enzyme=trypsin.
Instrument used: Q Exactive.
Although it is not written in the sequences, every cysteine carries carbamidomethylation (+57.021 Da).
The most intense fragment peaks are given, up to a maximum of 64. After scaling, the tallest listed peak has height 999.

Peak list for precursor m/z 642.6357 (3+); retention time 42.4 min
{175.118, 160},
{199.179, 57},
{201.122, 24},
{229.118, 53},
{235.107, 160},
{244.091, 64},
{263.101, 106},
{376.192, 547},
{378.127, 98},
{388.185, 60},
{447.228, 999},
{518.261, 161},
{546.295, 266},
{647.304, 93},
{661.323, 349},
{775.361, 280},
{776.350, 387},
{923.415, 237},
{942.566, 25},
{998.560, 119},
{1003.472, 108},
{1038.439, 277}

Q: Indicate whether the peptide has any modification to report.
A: Yes, report oxidation on M1.

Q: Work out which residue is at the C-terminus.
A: R, arginine.

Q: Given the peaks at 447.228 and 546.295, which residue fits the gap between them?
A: They sit 99.067 apart, and that matches valine (V) (residue mass 99.068).

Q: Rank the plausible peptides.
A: M(ox)KELEQIDFDDVAGSGR (99%)

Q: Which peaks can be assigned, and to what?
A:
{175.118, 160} y1+,
{199.179, 57} ?,
{201.122, 24} ID-CO internal,
{229.118, 53} ID internal,
{235.107, 160} DF-CO internal,
{244.091, 64} ?,
{263.101, 106} DF internal,
{376.192, 547} y4+,
{378.127, 98} DFD internal,
{388.185, 60} b6++,
{447.228, 999} y5+,
{518.261, 161} b4+,
{546.295, 266} y6+,
{647.304, 93} b5+,
{661.323, 349} y7+,
{775.361, 280} b6+,
{776.350, 387} y8+,
{923.415, 237} y9+,
{942.566, 25} ?,
{998.560, 119} ?,
{1003.472, 108} b8+,
{1038.439, 277} y10+

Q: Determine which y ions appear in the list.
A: y1, y4, y5, y6, y7, y8, y9 and y10.

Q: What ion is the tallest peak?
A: m/z 447.228: y5+, the last 5 residues (AGSGR), charge 1+.

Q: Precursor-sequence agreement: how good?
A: Compared with the calculated m/z (642.6352), the error amounts to +0.8 ppm.

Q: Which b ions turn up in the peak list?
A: b4, b5, b6 and b8.